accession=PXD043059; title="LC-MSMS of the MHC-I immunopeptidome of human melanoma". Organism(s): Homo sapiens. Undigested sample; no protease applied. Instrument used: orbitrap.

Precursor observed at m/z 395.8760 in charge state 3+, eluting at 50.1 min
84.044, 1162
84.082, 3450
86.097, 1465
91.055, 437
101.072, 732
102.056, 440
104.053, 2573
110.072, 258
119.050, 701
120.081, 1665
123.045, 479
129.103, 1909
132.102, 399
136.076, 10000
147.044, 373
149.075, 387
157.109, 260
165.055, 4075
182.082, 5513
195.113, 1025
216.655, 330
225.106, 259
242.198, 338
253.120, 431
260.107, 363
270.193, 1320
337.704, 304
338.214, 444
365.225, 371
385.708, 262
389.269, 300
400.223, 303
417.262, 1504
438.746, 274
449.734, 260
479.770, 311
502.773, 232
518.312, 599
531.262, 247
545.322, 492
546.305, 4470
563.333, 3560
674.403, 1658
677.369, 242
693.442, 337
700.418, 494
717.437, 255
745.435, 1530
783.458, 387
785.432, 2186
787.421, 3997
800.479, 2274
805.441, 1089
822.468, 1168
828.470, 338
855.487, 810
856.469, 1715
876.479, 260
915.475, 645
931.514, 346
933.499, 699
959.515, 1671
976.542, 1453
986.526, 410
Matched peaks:
E-H2O immonium	84.044
K-NH3 immonium	84.082
L/I immonium	86.097
Q immonium	101.072
E immonium	102.056
M immonium	104.053
F immonium	120.081
Y immonium	136.076
y(1)	182.082
a(2)	242.198
y(2)	253.120
internal MQ	260.107
b(2)	270.193
b(5) 2+	337.704
a(3)	389.269
b(3)	417.262
b(8) 2+	502.773
a(4)	518.312
b(4)	546.305
b(5)	674.403
b(6)	805.441
b(7)	933.499
b(8)-H2O	986.526
First choice: RLFEKMQAY
Confidence: 99%
Elemental formula: C54H84N14O14S
Calculated monoisotopic mass: 1184.6012 Da
Precursor error: +4.2 ppm
Backbone bonds with an ion: 7 of 8
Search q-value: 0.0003
Taxon: Homo sapiens